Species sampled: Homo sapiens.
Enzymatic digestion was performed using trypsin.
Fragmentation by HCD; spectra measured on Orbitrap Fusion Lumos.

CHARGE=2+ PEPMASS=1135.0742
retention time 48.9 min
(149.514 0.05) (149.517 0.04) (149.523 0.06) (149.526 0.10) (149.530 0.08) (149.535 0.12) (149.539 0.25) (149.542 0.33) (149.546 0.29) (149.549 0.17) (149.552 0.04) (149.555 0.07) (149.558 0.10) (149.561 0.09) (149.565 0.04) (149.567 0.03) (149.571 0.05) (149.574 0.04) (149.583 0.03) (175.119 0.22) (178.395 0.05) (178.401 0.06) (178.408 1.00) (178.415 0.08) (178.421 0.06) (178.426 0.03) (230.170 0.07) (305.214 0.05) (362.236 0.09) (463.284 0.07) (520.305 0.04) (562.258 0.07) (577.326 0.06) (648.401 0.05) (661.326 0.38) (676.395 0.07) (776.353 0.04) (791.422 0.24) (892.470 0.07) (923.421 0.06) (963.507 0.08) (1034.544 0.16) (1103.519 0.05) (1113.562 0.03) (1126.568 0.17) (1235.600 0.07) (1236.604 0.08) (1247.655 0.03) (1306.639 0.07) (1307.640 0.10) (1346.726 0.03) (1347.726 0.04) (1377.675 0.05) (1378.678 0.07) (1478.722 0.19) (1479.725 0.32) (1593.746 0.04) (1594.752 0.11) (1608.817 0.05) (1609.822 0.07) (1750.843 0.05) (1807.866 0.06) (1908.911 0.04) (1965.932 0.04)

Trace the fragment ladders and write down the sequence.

Precursor m/z = 1135.0742, charge = 2+, neutral mass = 2268.134 Da.

y series, reading in from the C-terminus, initial value water plus a proton (19.018):
y1 175.119: +156.101 = R
y? 562.258: +387.139 = residues not identified by this step
y? 661.326: +99.068 = V
y? 776.353: +115.027 = D
y? 923.421: +147.068 = F
y? 1235.600: +312.179 = residues not identified by this step
y? 1306.639: +71.039 = A
y? 1377.675: +71.036 = A
y? 1478.722: +101.047 = T
y? 1593.746: +115.024 = D
From the final y ion to the whole peptide (MH+): 675.40 = residues not identified by this step

The b series goes from the N-terminus, and its starting value is a proton (1.007):
b1 362.236: +361.229 = G with the terminal +304.21
b2 463.284: +101.048 = T
b3 520.305: +57.021 = G
b4 577.326: +57.021 = G
b5 676.395: +99.069 = V
b6 791.422: +115.027 = D
b7 892.470: +101.048 = T
b8 963.507: +71.037 = A
b9 1034.544: +71.037 = A
b? 1247.655: +213.111 = a mass that would fit G + R, or N + V
b? 1346.726: +99.071 = V
b? 1608.817: +262.091 = a mass that would fit D + F, or M + M

So far the sequence reads [TMTpro]-GTGGVDTAA<gap 213.111>VFDV<gap 387.139>R, with masses in place of the unread parts.

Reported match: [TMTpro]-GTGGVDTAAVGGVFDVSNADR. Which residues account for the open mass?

- VGG: calculated 213.111, observed 213.111
- SNAD: calculated 387.139, observed 387.139
Its calculated mass is 2268.131 Da, and the precursor gives 2268.134.

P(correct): 0.99
Peak assignments: y1 175.119, tag ion 305.214, b1 362.236, b2 463.284, b3 520.305, y5 562.258, b4 577.326, a5 648.401, y6 661.326, b5 676.395, y7 776.353, b6 791.422, b7 892.470, y8 923.421, b8 963.507, b9 1034.544, precursor-NH3++ 1126.568, y12 1235.600, y12 isotope 1236.604, b12 1247.655, y13 1306.639, y13 isotope 1307.640, b13 1346.726, b13 isotope 1347.726, y14 1377.675, y14 isotope 1378.678, y15 1478.722, y15 isotope 1479.725, y16 1593.746, b15 1608.817, b15 isotope 1609.822